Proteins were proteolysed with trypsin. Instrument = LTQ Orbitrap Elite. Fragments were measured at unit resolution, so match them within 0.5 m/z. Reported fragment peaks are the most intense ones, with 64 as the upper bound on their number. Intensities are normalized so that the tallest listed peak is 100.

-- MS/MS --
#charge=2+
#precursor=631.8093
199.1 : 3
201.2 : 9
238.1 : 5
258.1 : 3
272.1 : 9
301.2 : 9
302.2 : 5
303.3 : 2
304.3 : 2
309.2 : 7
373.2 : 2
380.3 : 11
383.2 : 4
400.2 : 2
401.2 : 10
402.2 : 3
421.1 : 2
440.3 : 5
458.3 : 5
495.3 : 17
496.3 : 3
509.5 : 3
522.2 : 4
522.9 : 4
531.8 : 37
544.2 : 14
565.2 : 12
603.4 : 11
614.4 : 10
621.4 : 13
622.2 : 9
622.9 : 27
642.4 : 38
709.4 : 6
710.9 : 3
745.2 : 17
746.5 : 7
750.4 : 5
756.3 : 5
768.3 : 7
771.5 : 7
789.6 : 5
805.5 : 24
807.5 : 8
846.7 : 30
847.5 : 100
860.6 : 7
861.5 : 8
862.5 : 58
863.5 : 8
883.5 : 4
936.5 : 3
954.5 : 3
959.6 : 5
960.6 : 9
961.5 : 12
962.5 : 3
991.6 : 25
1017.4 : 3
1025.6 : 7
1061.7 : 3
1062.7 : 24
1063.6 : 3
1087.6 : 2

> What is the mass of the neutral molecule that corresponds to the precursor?
In daltons, 1261.604, from (m/z − 1.00728) × 2.

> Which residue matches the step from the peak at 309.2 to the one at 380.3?
For a gap of 71.1, the match is alanine (A), with residue mass 71.0.

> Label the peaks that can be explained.
mz,ion
238.1,y2
309.2,y3
380.3,y4
495.3,y5
642.4,y6
805.5,y7
862.5,y8
991.6,y9
1062.7,y10
531.8,y10^2
201.2,b2
401.2,b4
458.3,b5
621.4,b6
768.3,b7
883.5,b8
954.5,b9
1025.6,b10
383.2,b4-H2O
440.3,b5-H2O
603.4,b6-H2O
750.4,b7-H2O
936.5,b9-H2O
373.2,a4
622.9,precursor-H2O^2
402.2,b4 13C
863.5,y8 13C
1063.6,y10 13C

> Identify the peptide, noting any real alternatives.
* SLAEGYFDAAGR(+6.02)	99%